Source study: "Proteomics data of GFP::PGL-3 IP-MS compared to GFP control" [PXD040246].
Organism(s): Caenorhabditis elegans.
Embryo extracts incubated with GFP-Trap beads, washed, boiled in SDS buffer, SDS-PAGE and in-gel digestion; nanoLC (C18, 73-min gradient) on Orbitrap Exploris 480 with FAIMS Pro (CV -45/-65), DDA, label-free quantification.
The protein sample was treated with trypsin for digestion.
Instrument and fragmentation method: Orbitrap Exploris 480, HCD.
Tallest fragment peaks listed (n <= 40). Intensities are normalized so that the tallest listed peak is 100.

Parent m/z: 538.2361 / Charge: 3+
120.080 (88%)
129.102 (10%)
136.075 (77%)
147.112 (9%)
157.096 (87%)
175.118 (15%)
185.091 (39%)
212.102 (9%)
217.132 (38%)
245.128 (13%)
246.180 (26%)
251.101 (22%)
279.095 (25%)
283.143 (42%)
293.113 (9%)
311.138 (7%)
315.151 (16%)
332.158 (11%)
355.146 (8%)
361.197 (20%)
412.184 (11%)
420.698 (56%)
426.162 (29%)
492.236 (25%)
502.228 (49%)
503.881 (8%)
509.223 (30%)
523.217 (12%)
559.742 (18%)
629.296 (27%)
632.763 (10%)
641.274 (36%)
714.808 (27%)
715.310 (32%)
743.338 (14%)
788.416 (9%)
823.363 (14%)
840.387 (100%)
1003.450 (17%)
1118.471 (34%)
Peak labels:
y1 175.118
y2 361.197
y3 492.236
y4 629.296
y4^2 315.151
y5 743.338
y6 840.387
y6^2 420.698
y7 1003.450
y7^2 502.228
y8 1118.471
y8^2 559.742
y9^2 641.274
y10^2 714.808
y11^3 509.223
b2 185.091
b3 332.158
y6-NH3 823.363
y6-NH3^2 412.184
y9-NH3^2 632.763
a2 157.096
int(PN) 212.102
int(PF-CO) 217.132
int(PF) 245.128
int(YD-CO) 251.101
int(YD) 279.095
int(FY-CO) 283.143
int(FY) 311.138
int(FYD) 426.162
int(PFYD) 523.217
F immonium 120.080
Y immonium 136.075
y10^2 isotope 715.310
Peptide candidates:
#1 SPFYDYPNHMWR, probability 99%
Molecular formula: C76H97N19O19S
Share of listed intensity explained: 93%
Backbone bonds with an ion: 11 of 11
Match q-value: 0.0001
Protein: DnaJ homolog subfamily C member 10 (dnj-27, Q9XWE1)
Protein positions: 644-655